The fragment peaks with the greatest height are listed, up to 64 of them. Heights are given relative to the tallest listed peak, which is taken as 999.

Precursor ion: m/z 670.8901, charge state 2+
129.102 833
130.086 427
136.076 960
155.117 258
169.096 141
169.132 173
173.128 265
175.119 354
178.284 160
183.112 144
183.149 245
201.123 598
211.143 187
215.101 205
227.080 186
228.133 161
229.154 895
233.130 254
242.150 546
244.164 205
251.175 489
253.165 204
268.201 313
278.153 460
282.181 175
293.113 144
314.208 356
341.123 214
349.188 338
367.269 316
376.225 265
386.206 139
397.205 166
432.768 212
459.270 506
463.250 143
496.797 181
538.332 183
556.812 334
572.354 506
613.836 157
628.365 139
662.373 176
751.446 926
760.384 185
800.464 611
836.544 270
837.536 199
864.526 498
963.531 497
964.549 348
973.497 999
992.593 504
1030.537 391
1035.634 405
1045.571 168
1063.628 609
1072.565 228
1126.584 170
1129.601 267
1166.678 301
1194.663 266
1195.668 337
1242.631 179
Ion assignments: 278.153 y2, 349.188 y3, 1045.571 y9, 538.332 b4, 751.446 b6, 376.225 b6^2+, 864.526 b7, 432.768 b7^2+, 992.593 b8, 496.797 b8^2+, 1063.628 b9, 1194.663 b10, 129.102 y1-H2O, 130.086 y1-NH3, 1035.634 a9, 662.373 p-NH3^2+, 1195.668 b10 isotope
Best hit: [Delta:H(2)C(2)]-LRLEVNLQAMK
Probability correct: 25%
Also possible: other - 75%
Precursor neutral mass: 1339.766 Da

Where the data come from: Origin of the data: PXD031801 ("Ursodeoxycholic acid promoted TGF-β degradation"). The sample material stems from Mus musculus. Enzyme used for proteolysis: trypsin. Acquired on Orbitrap Fusion Lumos with HCD.